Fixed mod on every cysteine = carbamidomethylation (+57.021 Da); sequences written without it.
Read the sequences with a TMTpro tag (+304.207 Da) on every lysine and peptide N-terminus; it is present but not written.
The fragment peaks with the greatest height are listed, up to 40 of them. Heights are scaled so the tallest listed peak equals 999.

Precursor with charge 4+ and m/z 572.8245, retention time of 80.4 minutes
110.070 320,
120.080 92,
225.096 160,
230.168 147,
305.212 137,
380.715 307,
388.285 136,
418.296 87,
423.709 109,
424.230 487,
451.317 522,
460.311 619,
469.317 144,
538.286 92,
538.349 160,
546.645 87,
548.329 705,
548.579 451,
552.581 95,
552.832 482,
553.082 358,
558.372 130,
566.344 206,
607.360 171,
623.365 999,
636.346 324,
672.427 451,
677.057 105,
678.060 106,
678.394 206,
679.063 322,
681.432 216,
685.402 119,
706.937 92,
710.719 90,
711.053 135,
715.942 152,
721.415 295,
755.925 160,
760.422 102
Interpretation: LKS(ph)PVLDSHGDK (confident)
Monoisotopic mass: 2287.2759 Da
Precursor error: -3.1 ppm
Matched intensity: 68%
Bond coverage: 8 of 11
Order not fixed by the main ion series: K2-S3, P4-V5, L6-D7
What each peak is: y3 623.365, precursor-H3PO4⁴⁺ 548.329, b3-H3PO4²⁺ 460.311, y1 451.317, y5²⁺ 424.230, b7-H3PO4²⁺ 672.427, precursor-H3PO4⁴⁺ M+1 548.579, y9²⁺ 636.346, imm(H) 110.070, y4²⁺ 380.715, b7²⁺ 721.415, y2 566.344, b5²⁺ 607.360, int. SH 225.096, b8-H2O²⁺ 755.925, b8-H3PO4²⁺ 715.942, tag ion 305.212, b5-H3PO4²⁺ 558.372, y4 760.422, y7²⁺ 538.286, b1 418.296

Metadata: Experimental condition: fraction: 1. Protease: trypsin. Peptides were fragmented with HCD.